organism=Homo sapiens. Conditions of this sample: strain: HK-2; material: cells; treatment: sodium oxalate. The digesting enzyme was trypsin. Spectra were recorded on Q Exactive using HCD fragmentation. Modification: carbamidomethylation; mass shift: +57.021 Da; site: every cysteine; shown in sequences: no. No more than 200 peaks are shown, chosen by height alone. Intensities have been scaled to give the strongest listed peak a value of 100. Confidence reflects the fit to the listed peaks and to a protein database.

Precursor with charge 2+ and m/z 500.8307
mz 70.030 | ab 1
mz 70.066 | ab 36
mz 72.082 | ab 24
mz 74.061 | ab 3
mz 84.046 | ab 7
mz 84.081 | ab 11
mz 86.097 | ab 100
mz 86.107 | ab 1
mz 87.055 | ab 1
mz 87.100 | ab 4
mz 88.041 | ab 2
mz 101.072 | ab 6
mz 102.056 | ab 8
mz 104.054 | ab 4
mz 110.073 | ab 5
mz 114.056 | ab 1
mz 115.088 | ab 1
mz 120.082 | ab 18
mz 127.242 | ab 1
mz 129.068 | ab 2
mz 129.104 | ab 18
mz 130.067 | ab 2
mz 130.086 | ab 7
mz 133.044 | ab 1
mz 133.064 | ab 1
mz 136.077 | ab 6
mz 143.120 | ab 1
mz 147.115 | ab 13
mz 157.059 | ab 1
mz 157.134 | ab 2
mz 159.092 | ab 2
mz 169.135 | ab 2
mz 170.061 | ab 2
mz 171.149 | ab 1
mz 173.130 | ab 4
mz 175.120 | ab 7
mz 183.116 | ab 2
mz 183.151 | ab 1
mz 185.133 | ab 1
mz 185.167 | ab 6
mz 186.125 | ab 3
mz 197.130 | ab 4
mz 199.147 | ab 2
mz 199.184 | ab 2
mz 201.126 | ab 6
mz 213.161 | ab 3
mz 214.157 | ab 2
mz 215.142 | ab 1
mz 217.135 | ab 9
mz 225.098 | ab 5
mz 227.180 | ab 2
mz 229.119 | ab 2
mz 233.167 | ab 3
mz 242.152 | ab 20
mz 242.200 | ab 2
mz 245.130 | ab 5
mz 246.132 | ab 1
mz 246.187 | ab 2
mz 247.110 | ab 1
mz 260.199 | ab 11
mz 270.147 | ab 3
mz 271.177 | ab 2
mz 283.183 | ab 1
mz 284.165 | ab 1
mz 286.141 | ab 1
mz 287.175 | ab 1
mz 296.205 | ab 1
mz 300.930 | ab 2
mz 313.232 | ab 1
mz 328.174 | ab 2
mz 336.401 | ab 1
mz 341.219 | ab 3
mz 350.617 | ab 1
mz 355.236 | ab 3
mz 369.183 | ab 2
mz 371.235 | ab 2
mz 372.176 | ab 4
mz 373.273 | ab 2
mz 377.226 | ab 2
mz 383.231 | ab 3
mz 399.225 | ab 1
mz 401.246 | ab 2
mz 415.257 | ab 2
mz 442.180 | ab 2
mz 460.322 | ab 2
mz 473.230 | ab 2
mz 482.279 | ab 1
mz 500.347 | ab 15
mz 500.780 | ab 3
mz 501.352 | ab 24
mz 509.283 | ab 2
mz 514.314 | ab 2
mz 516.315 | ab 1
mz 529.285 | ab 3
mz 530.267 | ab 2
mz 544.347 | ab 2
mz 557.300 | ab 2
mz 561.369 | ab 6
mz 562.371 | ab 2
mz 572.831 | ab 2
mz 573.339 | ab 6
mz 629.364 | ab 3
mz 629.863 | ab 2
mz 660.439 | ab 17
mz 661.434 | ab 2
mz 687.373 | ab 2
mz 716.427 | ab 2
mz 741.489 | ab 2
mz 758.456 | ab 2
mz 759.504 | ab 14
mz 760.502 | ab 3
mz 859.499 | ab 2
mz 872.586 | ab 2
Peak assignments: 147.115 -> y1 +K | 260.199 -> y2 +I | 460.322 -> y4 +SL | 561.369 -> y5 +T | 660.439 -> y6 +V | 759.504 -> y7 +V | 872.586 -> y8 +I | 129.068 -> b2 +GA | 242.152 -> b3 +I | 341.219 -> b4 +V | 129.104 -> y1-18 | 130.086 -> y1-17 | 544.347 -> y5-17 | 741.489 -> y7-18 | 101.072 -> a2 | 214.157 -> a3 | 171.149 -> VV-28 internal | 173.130 -> VT-28 internal | 183.116 -> VT-18 internal | 185.167 -> IV-28 internal | 199.147 -> VV internal | 199.184 -> LI-28 internal | 201.126 -> VT internal | 213.161 -> IV internal | 227.180 -> LI internal | 401.246 -> VTSL internal | 415.257 -> TSLI internal | 72.082 -> imm V | 74.061 -> imm T | 84.081 -> imm K-17 | 86.097 -> imm L/I | 87.100 -> imm L/I+i | 562.371 -> y5+i | 760.502 -> y7+i
Assignment: GAIVVTSLIK [0.99]
Formula: C46H85N11O13
Monoisotopic mass: 999.6328 Da
Error: +14.0 ppm
Explained intensity: 52%
From protein: Glutaminase kidney isoform, mitochondrial (GLS, O94925)
Protein positions: 337-346
Peptide ends: one end was not made by the enzyme
Residues the ladder does not order: G1-A2, S7-L8